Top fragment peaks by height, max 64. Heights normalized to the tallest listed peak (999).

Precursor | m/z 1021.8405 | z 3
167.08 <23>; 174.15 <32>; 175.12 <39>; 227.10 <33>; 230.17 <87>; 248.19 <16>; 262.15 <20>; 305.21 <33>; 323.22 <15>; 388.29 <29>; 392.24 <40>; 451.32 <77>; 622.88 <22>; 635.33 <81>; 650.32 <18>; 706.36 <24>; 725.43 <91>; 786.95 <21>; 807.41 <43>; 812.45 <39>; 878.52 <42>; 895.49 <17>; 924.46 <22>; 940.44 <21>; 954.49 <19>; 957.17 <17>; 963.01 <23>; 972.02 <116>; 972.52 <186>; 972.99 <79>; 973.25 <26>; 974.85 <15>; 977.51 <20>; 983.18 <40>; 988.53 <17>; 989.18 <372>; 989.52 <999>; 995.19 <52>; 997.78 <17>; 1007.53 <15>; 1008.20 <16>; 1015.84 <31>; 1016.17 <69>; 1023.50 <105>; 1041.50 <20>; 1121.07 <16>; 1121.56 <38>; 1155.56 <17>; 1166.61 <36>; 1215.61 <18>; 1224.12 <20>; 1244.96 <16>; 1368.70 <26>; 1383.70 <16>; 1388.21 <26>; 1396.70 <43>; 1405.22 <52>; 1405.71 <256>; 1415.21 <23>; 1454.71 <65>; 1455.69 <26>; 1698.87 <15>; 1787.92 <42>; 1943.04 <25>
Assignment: (+304.21)-SQDATFS(+79.97)PGSEQAEK(+304.21)SPGPIVSR
Estimated probability: 0.95
Mods: a TMTpro tag on the N-terminus, phosphorylation on S7 and a TMTpro tag on K15; Calculated monoisotopic mass: 3062.5207 Da; Precursor error: -6.9 ppm; Matched intensity: 63%; Cleavages seen: 12 of 22; Source protein: Zinc finger C3HC-type protein 1 (ZC3HC1, Q86WB0); Organism: Homo sapiens; Measured neutral mass: 3062.500 Da; Stretches of unproven order: Q2-D3, P8-E11, Q12-E14, P17-V21
Matched peaks: {"y_1": 175.12, "y_2": 262.15, "intact tag": 305.21, "b_1": 392.24, "y_9²⁺": 622.88, "b_3": 635.33, "b_4": 706.36, "y_7": 725.43, "y_12²⁺": 786.95, "b_5": 807.41, "y_8": 812.45, "b_6": 954.49, "y_16-H2O²⁺": 963.01, "y_16²⁺": 972.02, "y_16²⁺ 13C": 972.52, "prec-H3PO4³⁺": 989.18, "prec-H3PO4³⁺ 13C": 989.52, "prec-H2O³⁺": 1015.84, "prec-NH3³⁺": 1016.17, "b_7-H3PO4": 1023.50, "b_16-H3PO4²⁺": 1121.07, "b_16-H3PO4²⁺ 13C": 1121.56, "y_16": 1943.04}

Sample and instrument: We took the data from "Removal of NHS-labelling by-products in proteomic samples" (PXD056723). Organisms in this study: Homo sapiens and Bos taurus. Conditions of this sample: strain: Expi293; material: cell line tryptic peptides; treatment: pooled quench conditions; extract: phosphopeptide enriched (Zr IMAC); pooled channels: Tris, hydroxylamine, methylamine quench. Digested with trypsin. Measured on Orbitrap Ascend (HCD).